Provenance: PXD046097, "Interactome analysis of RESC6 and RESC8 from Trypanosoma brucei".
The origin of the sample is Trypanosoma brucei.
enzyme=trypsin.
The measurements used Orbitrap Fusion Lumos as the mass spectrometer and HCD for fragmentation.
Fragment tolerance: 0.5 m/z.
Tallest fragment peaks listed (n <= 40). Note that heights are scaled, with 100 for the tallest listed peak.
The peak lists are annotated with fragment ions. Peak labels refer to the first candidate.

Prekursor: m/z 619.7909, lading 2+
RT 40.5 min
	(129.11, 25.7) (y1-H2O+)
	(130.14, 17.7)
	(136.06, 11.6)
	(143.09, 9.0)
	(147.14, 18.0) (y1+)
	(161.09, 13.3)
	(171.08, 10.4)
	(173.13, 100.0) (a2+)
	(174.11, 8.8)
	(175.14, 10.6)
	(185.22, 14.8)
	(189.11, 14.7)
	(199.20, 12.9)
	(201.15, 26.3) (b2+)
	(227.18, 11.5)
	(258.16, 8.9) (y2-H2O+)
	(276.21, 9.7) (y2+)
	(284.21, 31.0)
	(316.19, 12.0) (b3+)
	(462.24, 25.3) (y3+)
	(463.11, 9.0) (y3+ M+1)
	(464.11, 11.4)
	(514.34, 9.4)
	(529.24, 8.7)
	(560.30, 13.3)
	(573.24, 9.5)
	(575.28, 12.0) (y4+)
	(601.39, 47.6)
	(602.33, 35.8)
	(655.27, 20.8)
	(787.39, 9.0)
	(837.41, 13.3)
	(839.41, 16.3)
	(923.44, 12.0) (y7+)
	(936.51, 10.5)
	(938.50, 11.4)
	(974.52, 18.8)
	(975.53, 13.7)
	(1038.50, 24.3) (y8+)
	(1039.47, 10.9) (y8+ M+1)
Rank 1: SLDSNM[Oxidation]IWEK
Reliability: firm, 99%
Modifications: oxidation on M6
Molecular formula: C53H83N13O19S
Calculated mass: 1237.5649 Da
Explained intensity: 41%
Bond coverage: 6 of 9
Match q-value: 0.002
Species: Trypanosoma brucei
Precursor neutral mass: 1237.567 Da
Order not shown by the fragments: S1-L2, S4-M6